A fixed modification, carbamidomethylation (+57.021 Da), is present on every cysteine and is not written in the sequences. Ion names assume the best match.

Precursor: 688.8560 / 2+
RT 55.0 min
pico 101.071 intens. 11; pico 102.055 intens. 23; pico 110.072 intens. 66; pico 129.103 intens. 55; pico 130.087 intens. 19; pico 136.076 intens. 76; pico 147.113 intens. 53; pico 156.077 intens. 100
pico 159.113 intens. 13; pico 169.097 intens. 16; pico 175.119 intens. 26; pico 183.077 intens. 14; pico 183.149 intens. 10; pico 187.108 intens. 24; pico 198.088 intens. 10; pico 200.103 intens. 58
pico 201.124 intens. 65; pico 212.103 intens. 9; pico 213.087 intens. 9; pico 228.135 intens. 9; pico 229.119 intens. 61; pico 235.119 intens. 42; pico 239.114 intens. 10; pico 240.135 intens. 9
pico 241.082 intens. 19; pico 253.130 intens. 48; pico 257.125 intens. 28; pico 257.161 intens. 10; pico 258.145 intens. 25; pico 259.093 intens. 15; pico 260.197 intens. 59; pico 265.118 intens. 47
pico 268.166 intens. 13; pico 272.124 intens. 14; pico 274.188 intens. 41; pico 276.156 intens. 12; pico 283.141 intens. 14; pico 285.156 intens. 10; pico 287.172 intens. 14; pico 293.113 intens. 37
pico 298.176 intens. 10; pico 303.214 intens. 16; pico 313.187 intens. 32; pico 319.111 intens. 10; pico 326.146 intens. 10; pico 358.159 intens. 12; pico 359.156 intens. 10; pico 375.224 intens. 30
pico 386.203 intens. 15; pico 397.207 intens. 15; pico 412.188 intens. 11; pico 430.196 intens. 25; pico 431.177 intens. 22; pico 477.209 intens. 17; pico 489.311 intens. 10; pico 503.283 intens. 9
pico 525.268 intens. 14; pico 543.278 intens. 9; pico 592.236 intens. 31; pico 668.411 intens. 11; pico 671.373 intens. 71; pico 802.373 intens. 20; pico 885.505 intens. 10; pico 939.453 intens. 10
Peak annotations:
immonium Q: 101.071
immonium E: 102.055
y1-H2O: 129.103
y1-NH3: 130.087
immonium Y: 136.076
y1: 147.113
y2-H2O: 257.161
y2-NH3: 258.145
a2: 265.118
internal-PAV: 268.166
b2: 293.113
y3-H2O: 386.203
internal-PAVE: 397.207
internal-EAQT: 430.196
y4: 503.283
internal-PAVEQ: 525.268
y6: 671.373
y8: 885.505
Best hit: YEAQTIPAVEQK
Probability correct: 90%
Mods: none; Chemical formula: C61H97N15O21; Calculated mass: 1375.6983 Da; Bonds covered: 5 of 11; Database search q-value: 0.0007; Protein: Putative NAD(P)H nitroreductase SAV2523 (SAV2523, Q99RB2); Residues: 108-119; Neutral mass: 1375.697 Da

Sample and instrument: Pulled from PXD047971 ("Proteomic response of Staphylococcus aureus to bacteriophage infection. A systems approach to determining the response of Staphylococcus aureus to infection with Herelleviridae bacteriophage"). Organism of origin: Staphylococcus aureus. Sample details: strain: SA191REV (sequence type 239); material: cells; medium: LB. Enzymatic digestion was performed using trypsin. Tandem mass spectra were obtained on Q Exactive HF.